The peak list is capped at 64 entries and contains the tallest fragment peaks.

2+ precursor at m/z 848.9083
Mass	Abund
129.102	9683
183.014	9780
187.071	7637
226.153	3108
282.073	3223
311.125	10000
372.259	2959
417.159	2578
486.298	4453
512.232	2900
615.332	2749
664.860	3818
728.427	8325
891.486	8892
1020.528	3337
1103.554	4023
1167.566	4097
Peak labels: 129.10 = y1-H2O, 891.49 = y7, 728.43 = y6, 187.07 = b2, 486.30 = y4, 1167.57 = y9, 1020.53 = y8, 226.15 = internal PK, 372.26 = y3, 512.23 = b5-H2O, 417.16 = b4
Match: GEETLM[Oxidation]EYLENPKK
Confidence: 99%
Theoretical neutral mass: 1695.8026 Da
Precursor error: -0.3 ppm
Share of listed intensity explained: 63%
Backbone bonds with an ion: 8 of 13
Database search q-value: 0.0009
Protein's organism: Bos taurus
Observed mass: 1695.802 Da
Peptide ends: one end was not made by the enzyme
Stretches of unproven order: G1-E2, E3-T4, L9-E10, P12-K14

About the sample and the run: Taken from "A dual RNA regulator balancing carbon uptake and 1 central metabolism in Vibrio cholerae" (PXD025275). Derived from Vibrio cholerae O1 biovar El Tor str. N16961. Conditions of this sample: material: cell lysate immunoprecipitate; genotype: wild type with empty vector control; treatment: anti-FLAG pull-down; medium: LB; time: mid-log phase. Digestion of the proteins employed trypsin. The peptide ions were fragmented by HCD; the mass spectrometer was Q Exactive Plus.